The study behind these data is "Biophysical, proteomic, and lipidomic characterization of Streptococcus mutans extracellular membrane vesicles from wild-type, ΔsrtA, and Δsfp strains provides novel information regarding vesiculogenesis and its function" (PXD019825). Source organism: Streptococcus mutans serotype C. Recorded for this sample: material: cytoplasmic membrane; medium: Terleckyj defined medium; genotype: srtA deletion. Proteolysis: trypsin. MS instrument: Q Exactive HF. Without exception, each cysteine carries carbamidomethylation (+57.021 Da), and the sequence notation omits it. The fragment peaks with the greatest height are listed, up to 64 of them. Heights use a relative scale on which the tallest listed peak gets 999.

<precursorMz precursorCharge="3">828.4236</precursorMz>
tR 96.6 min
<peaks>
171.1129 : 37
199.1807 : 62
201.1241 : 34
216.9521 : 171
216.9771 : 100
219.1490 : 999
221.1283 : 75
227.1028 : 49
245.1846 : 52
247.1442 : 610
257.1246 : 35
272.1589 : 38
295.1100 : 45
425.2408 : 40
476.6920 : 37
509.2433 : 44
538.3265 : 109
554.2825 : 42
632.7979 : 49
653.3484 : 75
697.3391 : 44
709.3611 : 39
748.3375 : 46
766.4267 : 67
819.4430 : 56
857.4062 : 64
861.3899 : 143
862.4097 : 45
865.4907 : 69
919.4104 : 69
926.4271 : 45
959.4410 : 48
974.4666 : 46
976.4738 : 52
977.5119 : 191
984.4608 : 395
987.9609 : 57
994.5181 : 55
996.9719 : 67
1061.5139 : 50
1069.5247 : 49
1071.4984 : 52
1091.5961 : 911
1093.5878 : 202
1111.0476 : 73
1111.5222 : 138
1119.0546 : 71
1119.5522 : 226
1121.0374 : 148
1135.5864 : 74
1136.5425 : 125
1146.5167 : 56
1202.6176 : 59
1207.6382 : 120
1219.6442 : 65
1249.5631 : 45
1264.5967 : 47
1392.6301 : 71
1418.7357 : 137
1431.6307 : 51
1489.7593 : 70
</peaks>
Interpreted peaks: 219.1490 = a(2), 1091.5961 = y(10), 247.1442 = b(2), 984.4608 = b(18)++, 1111.5222 = b(21)-NH3++, 1418.7357 = y(13), 1136.5425 = b(11), 653.3484 = y(6), 1111.0476 = b(21)-H2O++, 1119.0546 = y(21)++, 1392.6301 = b(13), 1489.7593 = y(14), 865.4907 = y(8), 766.4267 = y(7), 1219.6442 = y(11), 857.4062 = b(8), 1202.6176 = y(11)-NH3, 994.5181 = y(9), 976.4738 = b(9)-H2O, 245.1846 = y(2), 1069.5247 = y(20)++, 632.7979 = b(12)++, 227.1028 = internal PE, 1264.5967 = b(12), 272.1589 = internal ITG, 171.1129 = internal GL, 257.1246 = internal QQ
What it could be: {"VFVGSEHTHAAQQPEVLDITGLI with a sodium ion in place of a proton (+21.982 Da); the site is not settled": "90%"}
Species: Streptococcus mutans